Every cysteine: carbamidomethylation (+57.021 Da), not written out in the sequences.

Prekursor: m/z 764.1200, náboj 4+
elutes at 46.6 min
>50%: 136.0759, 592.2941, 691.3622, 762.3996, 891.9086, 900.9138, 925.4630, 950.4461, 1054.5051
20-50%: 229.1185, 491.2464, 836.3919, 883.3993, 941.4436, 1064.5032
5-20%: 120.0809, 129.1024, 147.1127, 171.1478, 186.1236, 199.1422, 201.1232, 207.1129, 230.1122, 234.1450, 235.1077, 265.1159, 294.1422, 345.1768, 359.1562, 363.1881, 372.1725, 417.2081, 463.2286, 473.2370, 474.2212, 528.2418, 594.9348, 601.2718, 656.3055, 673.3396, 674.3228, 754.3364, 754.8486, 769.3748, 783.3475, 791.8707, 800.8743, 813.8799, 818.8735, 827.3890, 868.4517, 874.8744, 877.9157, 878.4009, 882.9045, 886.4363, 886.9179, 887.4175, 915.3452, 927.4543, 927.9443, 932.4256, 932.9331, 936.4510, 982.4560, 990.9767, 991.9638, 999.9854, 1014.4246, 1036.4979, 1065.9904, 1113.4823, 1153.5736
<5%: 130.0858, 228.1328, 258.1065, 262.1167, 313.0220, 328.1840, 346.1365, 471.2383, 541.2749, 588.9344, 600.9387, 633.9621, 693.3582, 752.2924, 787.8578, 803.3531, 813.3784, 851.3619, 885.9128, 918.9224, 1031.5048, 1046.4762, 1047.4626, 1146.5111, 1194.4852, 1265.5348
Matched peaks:
m/z 147.1127: y1+ +K
m/z 234.1450: y2+ +S
m/z 363.1881: y3+ +E
m/z 491.2464: y4+ +Q
m/z 592.2941: y5+ +T
m/z 691.3622: y6+ +V
m/z 762.3996: y7+ +A
m/z 925.4630: y8+ +Y
m/z 1054.5051: y9+ +E
m/z 1153.5736: y10+ +V
m/z 800.8743: b14++
m/z 836.3919: b15++ +A
m/z 900.9138: b16++ +E
m/z 600.9387: b16+++
m/z 950.4461: b17++ +V
m/z 633.9621: b17+++
m/z 999.9854: b18++ +V
m/z 1064.5032: b19++ +E
m/z 129.1024: y1-H2O+
m/z 130.0858: y1-NH3+
m/z 345.1768: y3-H2O+
m/z 473.2370: y4-H2O+
m/z 474.2212: y4-NH3+
m/z 1036.4979: y9-H2O+
m/z 541.2749: b5-H2O+
m/z 656.3055: b6-H2O+
m/z 868.4517: b8-H2O+
m/z 791.8707: b14-H2O++
m/z 827.3890: b15-H2O++
m/z 891.9086: b16-H2O++
m/z 941.4436: b17-H2O++
m/z 990.9767: b18-H2O++
m/z 171.1478: VV-CO internal
m/z 186.1236: GK internal
m/z 199.1422: VV internal
m/z 201.1232: VT internal
m/z 207.1129: YA-CO internal
m/z 229.1185: DL internal
m/z 230.1122: TQ internal
m/z 235.1077: YA internal
m/z 258.1065: QE internal
m/z 328.1840: DLV internal
m/z 359.1562: TQE internal
m/z 120.0809: Imm-F
m/z 136.0759: Imm-Y
m/z 601.2718: b16+++ isotope
Hits:
- EPGKFDLVYHNENGAEVVEYAVTQESK selected as M+1 (good)
Modified residues: none; Formula: C135H202N34O47; Calculated monoisotopic mass: 3051.4462 Da; Bonds covered: 13 of 26; Protein: Coilin (COIL, P38432); Location: 523-549; Taxon: Homo sapiens; Observed mass: 3052.451 Da (M+1 peak)

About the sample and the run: The sample was prepared from Homo sapiens. enzyme=trypsin. The spectra were recorded with HCD fragmentation.